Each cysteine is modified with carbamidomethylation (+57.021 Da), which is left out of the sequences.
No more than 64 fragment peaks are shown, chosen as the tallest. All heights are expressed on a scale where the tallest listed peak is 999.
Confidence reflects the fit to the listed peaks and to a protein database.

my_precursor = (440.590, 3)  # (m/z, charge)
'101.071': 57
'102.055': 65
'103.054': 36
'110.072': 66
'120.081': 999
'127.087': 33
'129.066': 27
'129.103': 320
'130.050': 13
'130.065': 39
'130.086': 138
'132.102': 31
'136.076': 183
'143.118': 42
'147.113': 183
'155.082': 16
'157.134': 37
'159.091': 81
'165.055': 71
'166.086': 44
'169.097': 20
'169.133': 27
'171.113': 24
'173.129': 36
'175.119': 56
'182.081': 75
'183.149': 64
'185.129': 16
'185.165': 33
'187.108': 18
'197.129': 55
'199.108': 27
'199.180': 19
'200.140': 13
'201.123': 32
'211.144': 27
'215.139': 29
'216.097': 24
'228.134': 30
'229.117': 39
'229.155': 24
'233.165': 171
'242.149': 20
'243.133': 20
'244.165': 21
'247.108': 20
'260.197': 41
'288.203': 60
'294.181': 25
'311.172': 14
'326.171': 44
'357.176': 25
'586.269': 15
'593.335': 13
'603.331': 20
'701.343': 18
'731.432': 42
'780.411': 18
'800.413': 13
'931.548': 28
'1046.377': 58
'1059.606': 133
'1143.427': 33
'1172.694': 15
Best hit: FLGASLKDEVLK (prob. 99%)
Modifications: none; Chemical formula: C61H102N14O18; Monoisotopic mass: 1318.7497 Da; Matched intensity: 61%; Bond coverage: 7 of 11; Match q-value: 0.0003; Source protein: Small ribosomal subunit protein uS5 (Rps2, P25444); Residues: 97-108; Measured neutral mass: 1318.748 Da; Peptide ends: one end was not made by the enzyme
Fragment assignments: 120.081 [F immonium], 129.103 [y1-H2O], 147.113 [y1], 233.165 [a2], 130.086 [y1-NH3], 1059.606 [y10], 102.055 [E immonium], 101.071 [internal-GA-CO], 143.118 [internal-LG-CO], 731.432 [y6], 260.197 [y2], 229.117 [internal-EV], 173.129 [internal-SL-CO], 201.123 [internal-SL], 931.548 [y8], 129.066 [internal-GA], 216.097 [internal-GAS], 171.113 [internal-LG], 242.149 [internal-LGA], 603.331 [y5], 1172.694 [y11]

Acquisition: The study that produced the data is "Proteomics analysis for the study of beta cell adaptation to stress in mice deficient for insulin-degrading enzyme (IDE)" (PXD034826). Sample source (organism): Mus musculus. The sample: strain: NOD; material: pancreatic islets. The proteins were cleaved with trypsin. Source instrument: timsTOF. Charge deconvolution was applied to those fragments whose charge was readable.